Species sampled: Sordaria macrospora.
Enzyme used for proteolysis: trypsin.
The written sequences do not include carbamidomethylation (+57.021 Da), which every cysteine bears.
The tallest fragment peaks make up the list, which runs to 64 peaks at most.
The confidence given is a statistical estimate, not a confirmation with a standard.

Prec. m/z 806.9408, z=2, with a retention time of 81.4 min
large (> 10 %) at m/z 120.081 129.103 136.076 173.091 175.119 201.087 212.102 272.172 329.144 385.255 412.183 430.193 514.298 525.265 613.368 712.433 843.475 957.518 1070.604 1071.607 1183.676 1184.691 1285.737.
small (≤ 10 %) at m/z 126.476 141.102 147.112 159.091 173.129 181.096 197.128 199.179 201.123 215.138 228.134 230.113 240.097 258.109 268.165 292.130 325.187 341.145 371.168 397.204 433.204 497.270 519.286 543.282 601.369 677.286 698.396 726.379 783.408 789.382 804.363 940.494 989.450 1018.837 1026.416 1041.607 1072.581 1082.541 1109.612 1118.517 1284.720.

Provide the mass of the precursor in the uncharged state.
1611.867 Da, which is the difference m/z − 1.00728 multiplied by 2.

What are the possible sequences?
AEQTILNMVVEIPR
Chance of being right: 99%

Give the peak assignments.
a2 = 173.091; y1 = 175.119; int. TI-18 = 197.128; b2 = 201.087; int. QT-18 = 212.102; int. TI = 215.138; int. LN = 228.134; int. QT = 230.113; int. EQ-18 = 240.097; int. EQ = 258.109; y2 = 272.172; b3 = 329.144; y3 = 385.255; b4-18 = 412.183; b4 = 430.193; y4-17 = 497.270; y4 = 514.298; b5-18 = 525.265; b5 = 543.282; y5 = 613.368; y6 = 712.433; y7 = 843.475; y8-17 = 940.494; y8 = 957.518; y9 = 1070.604; y9 M+1 = 1071.607; y10 = 1183.676

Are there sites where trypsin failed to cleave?
Zero.

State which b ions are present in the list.
b2, b3, b4 and b5.

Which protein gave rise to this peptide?
Inorganic pyrophosphatase (SMACR_00229, A0A8S9A903), residues 130 to 143.